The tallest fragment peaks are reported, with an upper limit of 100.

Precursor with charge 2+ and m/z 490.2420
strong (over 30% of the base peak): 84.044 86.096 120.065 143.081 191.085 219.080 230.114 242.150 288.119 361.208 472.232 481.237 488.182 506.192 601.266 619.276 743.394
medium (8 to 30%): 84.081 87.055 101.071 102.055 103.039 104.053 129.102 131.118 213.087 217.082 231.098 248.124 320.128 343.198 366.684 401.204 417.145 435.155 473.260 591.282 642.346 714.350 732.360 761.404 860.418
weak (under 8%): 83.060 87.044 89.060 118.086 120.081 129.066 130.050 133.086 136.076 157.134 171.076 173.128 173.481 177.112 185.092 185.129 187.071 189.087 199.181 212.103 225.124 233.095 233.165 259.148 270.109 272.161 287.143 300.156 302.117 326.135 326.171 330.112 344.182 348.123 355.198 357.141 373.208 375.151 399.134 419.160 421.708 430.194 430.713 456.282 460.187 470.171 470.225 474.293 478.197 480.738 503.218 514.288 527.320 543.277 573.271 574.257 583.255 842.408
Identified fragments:
| m/z | ion |
|---|---|
| 84.044 | imm. Q-NH3 |
| 86.096 | imm. L/I |
| 101.071 | imm. Q |
| 102.055 | y1-H2O |
| 104.053 | imm. M |
| 120.065 | y1 |
| 157.134 | internal-AI-CO |
| 185.129 | internal-AI |
| 187.071 | internal-DA |
| 189.087 | internal-TD-CO |
| 191.085 | a2 |
| 217.082 | internal-TD |
| 219.080 | b2 |
| 230.114 | y2-H2O |
| 231.098 | y2-NH3 |
| 233.095 | internal-MT |
| 242.150 | internal-LQ |
| 248.124 | y2 |
| 270.109 | internal-TDA-H2O |
| 288.119 | internal-TDA |
| 300.156 | internal-DAI |
| 302.117 | b3-H2O |
| 320.128 | b3 |
| 330.112 | internal-MTD-H2O |
| 343.198 | y3-H2O |
| 344.182 | y3-NH3 |
| 348.123 | internal-MTD |
| 361.208 | y3 |
| 401.204 | internal-TDAI |
| 417.145 | b4-H2O |
| 419.160 | internal-MTDA |
| 435.155 | b4 |
| 456.282 | y4-H2O |
| 474.293 | y4 |
| 478.197 | a5 |
| 481.237 | precursor-H2O²⁺ |
| 488.182 | b5-H2O |
| 506.192 | b5 |
| 527.320 | y5-H2O |
| 591.282 | a6 |
| 601.266 | b6-H2O |
| 619.276 | b6 |
| 642.346 | y6-H2O |
| 714.350 | b7-H2O |
| 732.360 | b7 |
| 743.394 | y7-H2O |
| 761.404 | y7 |
| 842.408 | b8-H2O |
| 860.418 | b8 |
Possible peptides:
1) SMTDAILQT (secure)
Mods: none | Molecular formula: C40H70N10O16S | Mass error: +0.3 ppm | Share of listed intensity explained: 73% | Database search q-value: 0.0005 | Source protein: Guanylate-binding protein 1 (GBP1, P32455) | Position in protein: 470-478 | Precursor neutral mass: 978.469 Da

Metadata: The analysed material came from Homo sapiens. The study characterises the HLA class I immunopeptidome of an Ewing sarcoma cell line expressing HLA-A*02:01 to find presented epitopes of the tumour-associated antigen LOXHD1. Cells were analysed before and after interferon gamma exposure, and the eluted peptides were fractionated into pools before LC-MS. Sample details: run type: fraction series; strain: SK-N-MC expressing HLA-A*02:01; material: cells; health: Ewing sarcoma; treatment: interferon gamma; dose: 100 IU/mL; time: 24 h; extract: HLA class I peptides (bb7.2 immunoprecipitation); fraction: 7. The spectra come from peptides that were not subjected to protease digestion. Peptides were fragmented with HCD and the spectra were recorded on Orbitrap Fusion.